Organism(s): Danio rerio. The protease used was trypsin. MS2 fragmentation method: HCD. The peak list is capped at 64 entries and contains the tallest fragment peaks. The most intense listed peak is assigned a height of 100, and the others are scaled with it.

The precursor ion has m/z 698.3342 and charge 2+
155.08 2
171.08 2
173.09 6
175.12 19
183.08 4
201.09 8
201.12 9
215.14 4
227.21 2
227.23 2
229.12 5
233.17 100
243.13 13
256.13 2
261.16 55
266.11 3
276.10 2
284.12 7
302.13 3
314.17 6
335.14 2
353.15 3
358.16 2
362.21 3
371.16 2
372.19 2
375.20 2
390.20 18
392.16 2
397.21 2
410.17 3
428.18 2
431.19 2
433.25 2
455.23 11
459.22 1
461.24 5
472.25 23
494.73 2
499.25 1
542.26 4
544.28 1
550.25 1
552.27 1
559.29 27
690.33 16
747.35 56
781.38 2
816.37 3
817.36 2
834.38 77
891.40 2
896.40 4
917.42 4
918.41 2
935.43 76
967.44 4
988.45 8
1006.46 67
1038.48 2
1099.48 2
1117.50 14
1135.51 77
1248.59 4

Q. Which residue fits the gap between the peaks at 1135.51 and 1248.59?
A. Subtraction gives 113.08, which matches the residue mass of leucine or isoleucine (L/I) (113.08).

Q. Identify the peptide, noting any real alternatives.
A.
#1 FLEATSGMSPAER - high

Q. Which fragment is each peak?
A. 175.12 is y1; 375.20 is y3; 472.25 is y4; 559.29 is y5; 690.33 is y6; 747.35 is y7; 834.38 is y8; 935.43 is y9; 1006.46 is y10; 1135.51 is y11; 1248.59 is y12; 261.16 is b2; 390.20 is b3; 461.24 is b4; 455.23 is y4-NH3; 542.26 is y5-NH3; 816.37 is y8-H2O; 817.36 is y8-NH3; 917.42 is y9-H2O; 918.41 is y9-NH3; 459.22 is y9-H2O++; 988.45 is y10-H2O; 494.73 is y10-H2O++; 1117.50 is y11-H2O; 372.19 is b3-H2O; 544.28 is b5-H2O; 233.17 is a2; 362.21 is a3; 433.25 is a4; 155.08 is internal AT-H2O; 173.09 is internal AT; 183.08 is internal EA-H2O; 201.09 is internal EA; 215.14 is internal LE-CO; 243.13 is internal LE; 256.13 is internal SPA; 276.10 is internal SGM; 284.12 is internal EAT-H2O; 302.13 is internal EAT; 314.17 is internal LEA

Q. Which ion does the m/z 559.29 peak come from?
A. The annotation at m/z 559.29 is y5, which stands for the last 5 residues (SPAER), charge 1+.

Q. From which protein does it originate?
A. Ubiquitin carboxyl-terminal hydrolase (uchl1, Q7ZTI4), residues 112 to 124.

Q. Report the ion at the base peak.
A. The peak at m/z 233.17 is a2: the first 2 residues (FL), charge 1+, minus CO.

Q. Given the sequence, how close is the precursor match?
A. Compared with the calculated m/z (698.3323), the error amounts to +2.7 ppm.